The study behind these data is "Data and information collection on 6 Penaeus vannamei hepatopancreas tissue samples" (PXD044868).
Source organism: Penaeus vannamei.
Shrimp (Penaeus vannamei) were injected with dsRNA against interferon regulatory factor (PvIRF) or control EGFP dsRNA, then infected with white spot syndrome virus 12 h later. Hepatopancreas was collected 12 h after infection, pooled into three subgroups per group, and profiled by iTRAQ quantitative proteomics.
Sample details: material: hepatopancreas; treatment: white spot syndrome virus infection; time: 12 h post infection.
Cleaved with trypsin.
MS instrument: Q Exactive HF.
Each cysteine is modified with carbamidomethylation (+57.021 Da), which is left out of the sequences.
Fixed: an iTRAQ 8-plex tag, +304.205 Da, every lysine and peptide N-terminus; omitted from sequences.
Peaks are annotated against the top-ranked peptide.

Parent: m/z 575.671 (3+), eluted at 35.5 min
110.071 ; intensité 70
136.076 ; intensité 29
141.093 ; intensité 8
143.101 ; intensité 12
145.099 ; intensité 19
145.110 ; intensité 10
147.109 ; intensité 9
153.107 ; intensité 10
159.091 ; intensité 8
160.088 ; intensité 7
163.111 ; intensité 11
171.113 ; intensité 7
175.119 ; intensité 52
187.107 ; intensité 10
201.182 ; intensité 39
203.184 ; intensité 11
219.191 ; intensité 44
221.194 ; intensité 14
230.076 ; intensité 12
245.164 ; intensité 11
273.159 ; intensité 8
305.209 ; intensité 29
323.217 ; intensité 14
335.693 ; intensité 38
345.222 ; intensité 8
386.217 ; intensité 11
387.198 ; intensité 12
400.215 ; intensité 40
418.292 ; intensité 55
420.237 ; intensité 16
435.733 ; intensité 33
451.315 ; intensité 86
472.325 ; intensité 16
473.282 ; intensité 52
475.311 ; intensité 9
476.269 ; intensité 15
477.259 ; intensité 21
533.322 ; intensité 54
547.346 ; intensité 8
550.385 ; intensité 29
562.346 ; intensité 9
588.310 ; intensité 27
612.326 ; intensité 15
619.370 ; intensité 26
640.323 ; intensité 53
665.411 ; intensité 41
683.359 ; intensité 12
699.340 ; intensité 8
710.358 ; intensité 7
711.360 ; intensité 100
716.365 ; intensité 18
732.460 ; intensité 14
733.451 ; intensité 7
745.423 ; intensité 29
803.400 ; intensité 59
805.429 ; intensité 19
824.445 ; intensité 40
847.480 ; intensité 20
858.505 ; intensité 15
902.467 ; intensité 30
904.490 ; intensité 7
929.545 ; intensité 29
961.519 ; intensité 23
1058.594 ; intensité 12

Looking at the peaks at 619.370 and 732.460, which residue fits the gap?
The spacing comes out at 113.090. That corresponds to leucine or isoleucine (L/I), residue mass 113.084.

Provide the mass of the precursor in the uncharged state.
1723.991 Da, found by subtracting 1.00728 from the m/z and multiplying the difference by 3.

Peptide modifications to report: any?
No.

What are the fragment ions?
- y1, 451.315
- y2, 550.385
- y3, 665.411
- b1, 418.292
- b2, 475.311
- b3, 562.346
- b4, 619.370
- b5, 732.460
- b6, 847.480
- b7, 961.519
- whole tag, 305.209

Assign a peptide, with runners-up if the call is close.
IGSGIDNVDVK - 99%
Probably co-isolated: DGYAIVSQDGAGIR [z=3] - y1 175.119, y3 345.222, y5 473.282, b2 477.259, y6 588.310, b3 640.323, b4 711.360, y7 716.365, y8 803.400, b5 824.445, y9 902.467